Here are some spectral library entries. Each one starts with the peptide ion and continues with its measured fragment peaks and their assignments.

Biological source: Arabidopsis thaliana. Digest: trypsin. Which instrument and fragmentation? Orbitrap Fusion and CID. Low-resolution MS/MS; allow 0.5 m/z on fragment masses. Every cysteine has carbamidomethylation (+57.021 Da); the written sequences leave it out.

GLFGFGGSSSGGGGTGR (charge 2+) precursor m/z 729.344
373.11 17
494.36 17 a5
504.37 12 y6 or b5-H2O
522.31 20 b5
561.31 22 y7 or b6-H2O
570.83 18 y14++
579.15 15 b6
601.91 12
615.29 12
644.34 38 y15++
644.89 25
659.19 13
661.75 15
665.16 17
674.05 34
674.57 42
676.00 15
685.36 14
689.03 13
691.21 13
693.42 19
693.85 32
694.28 28
694.58 26
697.41 25
697.97 13
698.52 22
701.31 15
702.44 38
703.06 52
703.55 26
705.33 28 b8-H2O
706.81 24
707.83 25
708.47 23
708.82 42
711.42 72
712.04 32
713.68 17
714.33 21
714.68 30
715.05 20
716.55 14
716.96 19
717.47 100
718.22 32
719.11 17
719.63 15
720.21 100 precursor-H2O++
720.86 59
808.35 15
810.45 16 b9
879.36 30 y11
894.93 19
895.39 19
895.69 12
907.48 46
907.90 19
936.33 43 y12
936.69 21
944.44 28
944.94 19
980.96 18
1140.69 16 y14
Confidence in the match: 99%

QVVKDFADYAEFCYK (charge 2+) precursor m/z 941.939
566.23 7
617.17 14 y4
746.29 14 y5
778.79 12
795.42 8
802.70 13
826.07 8
828.30 11
828.86 16
865.74 8
869.18 8
870.36 8
875.28 13
883.85 9
884.83 16
886.18 10
886.51 8 b8-NH3
886.97 7
889.32 11
891.59 8
897.34 9
900.02 14
900.66 9
902.44 8
903.60 12 b8
904.19 31
906.53 23
907.03 15
909.39 8
910.37 10
911.62 9
915.12 13
915.95 8
917.96 9
919.10 10
920.38 17
921.02 11
921.70 12
922.91 9
923.48 10
923.86 27
924.46 24
924.99 8
925.42 12
927.60 8
929.06 8
931.98 8
932.79 31
933.31 100 precursor-H2O++
934.06 23
980.43 23 y7
1042.05 22
1042.72 9
1090.85 8
1095.28 9
1159.27 8
1166.77 12 y9
1175.65 8
1176.07 7
1203.51 7
1313.54 8 y10
1428.70 16 y11
1429.59 9 y11 isotope
1557.65 8
Confidence in the match: 99%

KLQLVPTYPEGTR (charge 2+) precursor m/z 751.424
242.06 3
341.21 4
370.17 4 b3
537.40 5
554.49 9 a5
559.23 3 y5
560.11 4
565.32 6 b5-NH3
582.43 35 b5
582.99 3
583.39 5
620.76 2
621.73 3
637.15 3
637.50 2
637.85 2
638.22 2
670.27 3
677.79 3
681.15 3
692.17 3
694.25 3
694.64 3
697.11 2
698.46 3
698.97 4
705.44 2
707.92 5
708.98 3
712.68 4
713.65 3
715.36 2
715.92 9
716.40 9
716.95 5
719.59 3
720.26 2
721.48 3
722.59 2
724.25 5
724.73 3
727.71 3
730.11 3
730.52 2
731.23 2
732.87 3
733.22 7
733.53 3
733.87 9
734.31 3
738.42 3
739.04 5
740.55 2
742.21 11 precursor-H2O++
742.97 9
920.08 4
920.52 100 y8
921.52 26 y8 isotope
933.88 3
943.56 3 b8
1018.25 3
1019.56 8 y9
1020.67 3 y9 isotope
1132.61 7 y10
Confidence in the match: 98%